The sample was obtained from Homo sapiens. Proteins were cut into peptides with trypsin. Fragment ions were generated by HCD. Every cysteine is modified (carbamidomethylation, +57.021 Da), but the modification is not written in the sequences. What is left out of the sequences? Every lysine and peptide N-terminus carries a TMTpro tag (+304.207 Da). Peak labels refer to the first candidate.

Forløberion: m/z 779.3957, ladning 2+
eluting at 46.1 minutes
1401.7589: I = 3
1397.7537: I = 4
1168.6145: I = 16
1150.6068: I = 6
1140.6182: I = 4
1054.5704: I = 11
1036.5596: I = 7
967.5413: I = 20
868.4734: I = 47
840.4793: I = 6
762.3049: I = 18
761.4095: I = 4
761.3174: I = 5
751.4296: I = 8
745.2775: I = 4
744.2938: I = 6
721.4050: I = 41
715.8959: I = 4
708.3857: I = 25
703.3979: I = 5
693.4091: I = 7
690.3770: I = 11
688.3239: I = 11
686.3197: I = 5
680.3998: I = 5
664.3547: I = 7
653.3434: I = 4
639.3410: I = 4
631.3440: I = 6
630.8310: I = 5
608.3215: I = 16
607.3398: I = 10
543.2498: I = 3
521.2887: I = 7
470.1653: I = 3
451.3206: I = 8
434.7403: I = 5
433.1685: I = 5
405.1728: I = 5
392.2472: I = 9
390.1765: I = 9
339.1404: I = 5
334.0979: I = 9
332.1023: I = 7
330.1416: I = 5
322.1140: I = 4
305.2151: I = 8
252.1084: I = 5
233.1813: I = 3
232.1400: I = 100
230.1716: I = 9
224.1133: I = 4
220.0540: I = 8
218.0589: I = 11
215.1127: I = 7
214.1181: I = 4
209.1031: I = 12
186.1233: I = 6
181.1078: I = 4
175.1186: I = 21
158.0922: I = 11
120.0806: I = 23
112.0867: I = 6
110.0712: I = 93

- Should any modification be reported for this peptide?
  No, none to report.

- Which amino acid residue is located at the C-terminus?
  Y, that is, tyrosine.

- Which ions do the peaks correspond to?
  390.18 y3+; 392.25 b1+; 521.29 b2+; 608.32 b3+; 721.41 b4+; 868.47 b5+; 967.54 b6+; 1054.57 b7+; 1168.61 b8+; 653.34 b9++; 703.40 b4-H2O+; 1036.56 b7-H2O+; 1150.61 b8-H2O+; 693.41 a4+; 840.48 a5+; 1140.62 a8+; 181.11 internal HA-CO; 209.10 internal HA; 224.11 internal NH-CO; 252.11 internal NH; 339.14 internal SNH; 110.07 immonium H; 120.08 immonium F; 305.22 cleaved tag

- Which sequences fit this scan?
  SESLFVSNHAY
Conf.: secure
Also possible: none found

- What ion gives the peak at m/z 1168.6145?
  That's b8+ at m/z 1168.6145, in other words the first 8 residues (SESLFVSN), charge 1+.

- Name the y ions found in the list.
  y3.

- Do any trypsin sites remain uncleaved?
  No.